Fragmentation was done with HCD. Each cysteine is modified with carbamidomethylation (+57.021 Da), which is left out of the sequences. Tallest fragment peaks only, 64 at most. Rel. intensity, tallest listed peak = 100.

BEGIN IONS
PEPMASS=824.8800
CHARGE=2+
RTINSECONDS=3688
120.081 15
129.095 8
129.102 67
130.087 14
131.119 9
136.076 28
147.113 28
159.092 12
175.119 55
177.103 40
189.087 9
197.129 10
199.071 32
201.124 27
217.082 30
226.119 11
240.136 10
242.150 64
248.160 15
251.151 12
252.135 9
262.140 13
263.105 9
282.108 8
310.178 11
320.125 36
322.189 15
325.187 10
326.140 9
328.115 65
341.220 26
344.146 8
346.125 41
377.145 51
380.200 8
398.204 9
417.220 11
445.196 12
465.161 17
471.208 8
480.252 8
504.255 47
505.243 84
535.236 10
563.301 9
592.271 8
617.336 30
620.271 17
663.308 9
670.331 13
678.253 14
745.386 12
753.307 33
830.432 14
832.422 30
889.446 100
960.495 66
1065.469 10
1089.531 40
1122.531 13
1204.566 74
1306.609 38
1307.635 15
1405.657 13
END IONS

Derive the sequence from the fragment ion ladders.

The 2+ precursor ion, m/z 824.8800, has neutral mass 1647.745 Da.

y ladder from the C-terminus, baseline water + proton = 19.018:
y1 175.119: +156.101 = R
y? 417.220: +242.101 = a gap consistent with N + Q
y? 504.255: +87.035 = S
y? 617.336: +113.081 = L/I
y? 745.386: +128.050 = Q
y? 832.422: +87.036 = S
y? 889.446: +57.024 = G
y? 960.495: +71.049 = A
y? 1089.531: +129.036 = E
y? 1204.566: +115.035 = D
Step from the last y ion to MH+: 444.19 = a gap, not read here

b series read N-terminus first; origin at a proton (1.007):
b2 217.082: +216.075 = a gap consistent with D + T, or E + S
b3 346.125: +129.043 = E
b4 445.196: +99.071 = V

From these steps alone: <216.075>EVDEAGSQLS<242.101>R. L stands for leucine or isoleucine, which have the same mass.

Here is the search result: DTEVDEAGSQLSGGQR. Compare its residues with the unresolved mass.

- DT: calculated 216.075, observed 216.075
- GGQ: calculated 242.102, observed 242.101
Peptide mass: 1647.734 Da (calculated).

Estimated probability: 0.90
What each peak is:
ion	m/z
y9	889.446
y12	1204.566
y10	960.495
b3-H2O	328.115
internal-QL	242.150
y1	175.119
y5	504.255
b3	346.125
y11	1089.531
b2-H2O	199.071
y8	832.422
y6	617.336
b2	217.082
internal-LS	201.124
y7	745.386
b4	445.196
y4	417.220
a2	189.087
internal-EVD	344.146